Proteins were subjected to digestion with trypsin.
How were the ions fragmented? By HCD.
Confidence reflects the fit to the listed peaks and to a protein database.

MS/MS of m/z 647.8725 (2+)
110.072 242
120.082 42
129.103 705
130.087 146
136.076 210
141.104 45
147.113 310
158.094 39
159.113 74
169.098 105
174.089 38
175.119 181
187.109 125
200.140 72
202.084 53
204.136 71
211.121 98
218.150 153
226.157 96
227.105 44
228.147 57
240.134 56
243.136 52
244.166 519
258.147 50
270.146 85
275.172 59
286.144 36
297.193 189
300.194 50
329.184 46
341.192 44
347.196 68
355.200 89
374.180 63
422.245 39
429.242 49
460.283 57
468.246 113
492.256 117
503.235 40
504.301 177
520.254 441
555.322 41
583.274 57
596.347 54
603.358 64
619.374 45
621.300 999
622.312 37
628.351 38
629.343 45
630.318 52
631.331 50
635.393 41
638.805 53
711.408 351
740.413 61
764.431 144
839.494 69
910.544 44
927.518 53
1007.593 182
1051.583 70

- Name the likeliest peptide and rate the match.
  VSTPAKPAAVEPK
Probability correct: 99%

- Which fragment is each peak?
  * 129.10 = y1-H2O
* 130.09 = y1-NH3
* 147.11 = y1
* 159.11 = a2
* 169.10 = b2-H2O
* 187.11 = b2
* 226.16 = y2-H2O
* 240.13 = int(PAA)
* 244.17 = y2
* 270.15 = b3-H2O
* 286.14 = int(STP)
* 297.19 = int(PAK)
* 355.20 = y3-H2O
* 468.25 = int(PAAVE)
* 504.30 = y10++
* 596.35 = y6-H2O
* 711.41 = y7
* 910.54 = y9
* 1007.59 = y10
* 1051.58 = b11